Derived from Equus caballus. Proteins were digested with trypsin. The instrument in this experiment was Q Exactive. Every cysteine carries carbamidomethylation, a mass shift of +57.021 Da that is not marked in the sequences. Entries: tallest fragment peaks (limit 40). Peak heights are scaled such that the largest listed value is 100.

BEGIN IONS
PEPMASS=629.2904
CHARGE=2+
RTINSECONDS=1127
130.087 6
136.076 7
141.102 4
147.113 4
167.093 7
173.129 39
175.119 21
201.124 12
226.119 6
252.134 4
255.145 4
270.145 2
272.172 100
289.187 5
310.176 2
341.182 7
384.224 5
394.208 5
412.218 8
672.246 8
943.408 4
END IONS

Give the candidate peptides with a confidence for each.
TVNPQDDTDPR [0.99]

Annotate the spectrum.
| m/z | ion |
|---|---|
| 272.172 | y2 |
| 173.129 | a2 |
| 175.119 | y1 |
| 201.124 | b2 |
| 412.218 | b4 |
| 672.246 | PQDDTD internal |
| 226.119 | PQ internal |
| 384.224 | a4 |
| 394.208 | b4-H2O |
| 255.145 | y2-NH3 |
| 943.408 | y8 |

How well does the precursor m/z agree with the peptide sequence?
Calc. m/z 629.2889, error +2.3 ppm.

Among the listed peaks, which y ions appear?
y1, y2 and y8.

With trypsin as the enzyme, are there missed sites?
None.

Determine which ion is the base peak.
What appears at m/z 272.172 is y2, namely the last 2 residues (PR), charge 1+.